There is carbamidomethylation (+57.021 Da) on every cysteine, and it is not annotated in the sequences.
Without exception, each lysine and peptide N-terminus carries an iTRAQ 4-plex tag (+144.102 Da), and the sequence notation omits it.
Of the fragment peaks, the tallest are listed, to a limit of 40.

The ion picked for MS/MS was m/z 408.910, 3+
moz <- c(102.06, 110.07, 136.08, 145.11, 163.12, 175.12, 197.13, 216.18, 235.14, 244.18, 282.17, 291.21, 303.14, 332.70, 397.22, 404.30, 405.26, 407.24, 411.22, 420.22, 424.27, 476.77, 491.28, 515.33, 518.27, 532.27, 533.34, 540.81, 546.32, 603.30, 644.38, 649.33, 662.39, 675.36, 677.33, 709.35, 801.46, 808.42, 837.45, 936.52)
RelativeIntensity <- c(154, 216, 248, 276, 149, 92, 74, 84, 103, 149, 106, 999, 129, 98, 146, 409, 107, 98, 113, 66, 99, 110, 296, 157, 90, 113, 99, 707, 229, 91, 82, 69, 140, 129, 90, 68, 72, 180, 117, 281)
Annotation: 291.21 = y(1); 404.30 = y(2); 533.34 = y(3); 662.39 = y(4); 491.28 = y(6)++; 244.18 = b(1); 407.24 = b(2); 282.17 = b(3)++; 411.22 = b(5)++; 515.33 = y(3)-H2O; 644.38 = y(4)-H2O; 801.46 = y(5)-NH3; 546.32 = b(3)-NH3; 675.36 = b(4)-NH3; 216.18 = a(1); 102.06 = imm. E; 136.08 = imm. Y; 145.11 = tag ion
Best candidate: VYREELK 99%
Modifications: only the fixed ones; Molecular formula: C50[13C]6H93N13[15N]2O15; Backbone bonds with an ion: 6 of 6; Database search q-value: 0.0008; Protein: Annexin A1 (Anxa1, P10107); Protein's organism: Mus musculus; Observed mass: 1223.708 Da

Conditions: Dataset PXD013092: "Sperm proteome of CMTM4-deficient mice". The biological source of the sample is Mus musculus. Conditions of this sample: material: sperm; itraq mix: Cmtm4 knockout and wild type. Protease used: trypsin. Measurements were performed with Q Exactive as the instrument.